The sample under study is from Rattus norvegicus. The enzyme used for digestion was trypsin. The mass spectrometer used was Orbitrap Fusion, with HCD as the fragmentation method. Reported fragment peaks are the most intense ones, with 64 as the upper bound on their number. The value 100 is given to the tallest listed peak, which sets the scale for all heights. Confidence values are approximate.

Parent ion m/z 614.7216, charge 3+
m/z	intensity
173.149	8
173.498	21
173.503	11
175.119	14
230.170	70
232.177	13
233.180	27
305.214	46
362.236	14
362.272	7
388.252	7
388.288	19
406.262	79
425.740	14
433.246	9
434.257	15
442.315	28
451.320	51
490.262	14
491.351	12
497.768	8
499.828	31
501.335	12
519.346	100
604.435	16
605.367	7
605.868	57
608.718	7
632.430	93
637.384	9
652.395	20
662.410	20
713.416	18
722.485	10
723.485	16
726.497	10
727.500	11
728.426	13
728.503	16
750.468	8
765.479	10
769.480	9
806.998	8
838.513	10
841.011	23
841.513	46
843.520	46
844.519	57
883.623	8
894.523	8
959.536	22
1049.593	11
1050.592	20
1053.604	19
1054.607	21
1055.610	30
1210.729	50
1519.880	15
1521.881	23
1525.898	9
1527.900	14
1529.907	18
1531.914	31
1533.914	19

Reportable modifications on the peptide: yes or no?
Yes, this peptide carries a TMTpro tag on the N-terminus, a TMTpro tag on K7 and a TMTpro tag on K8.

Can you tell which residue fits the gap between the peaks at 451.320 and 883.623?
Gap: 432.303 | Match: lysine (K) with a TMTpro tag | Residue mass: 432.302

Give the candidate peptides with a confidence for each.
[TMTpro]-TLLPDDK[TMTpro]K[TMTpro] (firm, 99%)

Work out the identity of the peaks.
305.214 cleaved tag
406.262 b1
442.315 y2++
451.320 y1
491.351 a2
499.828 y3++
501.335 b2-H2O
519.346 b2
604.435 a3
605.868 y5++
608.718 prec-H2O+++
632.430 b3
662.410 y6++
883.623 y2
959.536 b6
1210.729 y5